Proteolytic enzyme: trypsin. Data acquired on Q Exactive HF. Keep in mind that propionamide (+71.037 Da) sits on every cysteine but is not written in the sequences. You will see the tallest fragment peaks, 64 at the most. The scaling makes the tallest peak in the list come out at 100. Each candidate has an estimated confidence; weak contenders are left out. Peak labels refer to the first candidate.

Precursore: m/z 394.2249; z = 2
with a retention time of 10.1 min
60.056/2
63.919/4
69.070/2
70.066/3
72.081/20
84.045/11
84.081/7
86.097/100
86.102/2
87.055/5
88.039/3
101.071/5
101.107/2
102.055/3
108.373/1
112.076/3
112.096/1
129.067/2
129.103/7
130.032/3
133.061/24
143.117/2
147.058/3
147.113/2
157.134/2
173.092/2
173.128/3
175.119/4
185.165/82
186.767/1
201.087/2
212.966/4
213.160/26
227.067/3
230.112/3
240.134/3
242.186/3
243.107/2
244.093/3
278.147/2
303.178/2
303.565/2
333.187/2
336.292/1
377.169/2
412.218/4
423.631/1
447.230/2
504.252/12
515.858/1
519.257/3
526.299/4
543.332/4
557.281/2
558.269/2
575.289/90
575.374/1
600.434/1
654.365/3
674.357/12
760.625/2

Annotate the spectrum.
175.119  y1
333.187  y3
447.230  y4
504.252  y5
575.289  y6
674.357  y7
213.160  b2
526.299  b6
557.281  y6-H2O
185.165  a2
101.071  internal AG-CO
129.067  internal AG
243.107  internal AGN
72.081  immonium V
86.097  immonium L/I
87.055  immonium N

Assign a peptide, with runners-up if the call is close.
1. IVAGNASR (0.99)

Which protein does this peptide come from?
Ribose-5-phosphate isomerase (RPIA, Q3T186), residues 138 to 145.

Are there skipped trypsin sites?
Missed cleavages: none.

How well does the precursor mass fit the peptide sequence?
The error is +0.6 ppm, given a calculated m/z of 394.2247.

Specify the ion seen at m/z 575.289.
The annotation at m/z 575.289 is y6, which stands for the last 6 residues (AGNASR), charge 1+.